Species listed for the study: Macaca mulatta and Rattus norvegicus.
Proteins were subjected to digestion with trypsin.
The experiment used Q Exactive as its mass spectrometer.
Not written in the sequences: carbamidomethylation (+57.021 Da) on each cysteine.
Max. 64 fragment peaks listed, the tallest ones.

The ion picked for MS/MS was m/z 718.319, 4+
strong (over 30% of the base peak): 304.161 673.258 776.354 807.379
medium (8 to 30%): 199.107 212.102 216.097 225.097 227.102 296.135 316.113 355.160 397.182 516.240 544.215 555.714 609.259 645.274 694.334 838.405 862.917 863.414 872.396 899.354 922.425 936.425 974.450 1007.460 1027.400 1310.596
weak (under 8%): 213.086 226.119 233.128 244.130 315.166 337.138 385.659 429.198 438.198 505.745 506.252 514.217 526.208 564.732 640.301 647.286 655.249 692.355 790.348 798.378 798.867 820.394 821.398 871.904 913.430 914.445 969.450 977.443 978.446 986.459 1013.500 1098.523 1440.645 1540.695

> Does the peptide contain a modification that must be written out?
Yep: oxidation on M5.

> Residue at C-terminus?
The residue is arginine (R).

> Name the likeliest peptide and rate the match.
{"SHATM[+15.9949]EPEQTEPEQREPTPYPDER": "99%"}

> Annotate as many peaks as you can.
199.107 (int. PT), 213.086 (int. PD), 225.097 (b2), 227.102 (int. EP), 296.135 (b3), 304.161 (y2), 337.138 (b6^2), 355.160 (int. PEQ), 385.659 (b7^2), 397.182 (b4), 514.217 (b9^2), 516.240 (y4), 526.208 (b5-H2O), 544.215 (b5), 564.732 (b10^2), 609.259 (b6-CH4SO), 640.301 (int. PEQRE), 655.249 (b6-H2O), 673.258 (b6), 694.334 (y11^2), 776.354 (y6), 798.378 (y13-H2O^2), 798.867 (y13-NH3^2), 807.379 (y13^2), 871.904 (y14^2), 899.354 (b8), 913.430 (y15-H2O^2), 922.425 (y15^2), 974.450 (y8), 977.443 (y16-H2O^2), 986.459 (y16^2), 1027.400 (b9)

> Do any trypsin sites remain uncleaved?
Yes, 1; the enzyme did not cut after R15.

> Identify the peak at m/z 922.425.
The peak at m/z 922.425 comes from y15^2, that is, the last 15 residues (TEPEQREPTPYPDER), charge 2+.